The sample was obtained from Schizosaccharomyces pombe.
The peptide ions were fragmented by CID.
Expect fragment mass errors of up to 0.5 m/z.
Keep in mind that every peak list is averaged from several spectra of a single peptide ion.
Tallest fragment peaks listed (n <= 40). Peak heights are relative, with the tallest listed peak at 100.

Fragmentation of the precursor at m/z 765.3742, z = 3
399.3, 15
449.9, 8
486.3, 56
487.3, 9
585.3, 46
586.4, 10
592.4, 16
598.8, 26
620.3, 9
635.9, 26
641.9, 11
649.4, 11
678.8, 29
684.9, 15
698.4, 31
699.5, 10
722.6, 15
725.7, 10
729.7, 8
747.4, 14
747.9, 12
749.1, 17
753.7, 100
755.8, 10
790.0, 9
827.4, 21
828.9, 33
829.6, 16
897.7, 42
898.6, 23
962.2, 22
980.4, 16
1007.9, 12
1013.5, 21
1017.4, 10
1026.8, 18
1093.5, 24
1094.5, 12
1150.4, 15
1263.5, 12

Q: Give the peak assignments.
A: 486.3 is y4, 585.3 is y5, 897.7 is y16 2+, 828.9 is y15 2+, 698.4 is y6, 598.8 is y16 3+, 1093.5 is b9-H2O, 962.2 is y17 2+, 1013.5 is y9, 827.4 is y7, 1026.8 is y18 2+, 749.1 is y14 2+, 980.4 is b8-H2O, 592.4 is y11 2+, 684.9 is y18 3+, 399.3 is y3, 722.6 is y19 3+, 1094.5 is b9-H2O iso1, 699.5 is y6 iso1, 586.4 is y5 iso1, 1017.4 is b18 2+ or y18-H2O 2+, 790.0 is b14-H2O 2+, 620.3 is b5-H2O, 487.3 is y4 iso1, 449.9 is y8 2+

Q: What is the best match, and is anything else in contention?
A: EIEEHC[+57.0215]SLLGLDAELVSHSR
Certainty: 0.99

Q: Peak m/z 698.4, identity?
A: The peak at m/z 698.4 comes from y6, that is, the last 6 residues (LVSHSR), charge 1+.

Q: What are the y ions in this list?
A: y3, y4, y5, y6, y7, y8, y9, y11, y14, y15, y16, y17, y18 and y19.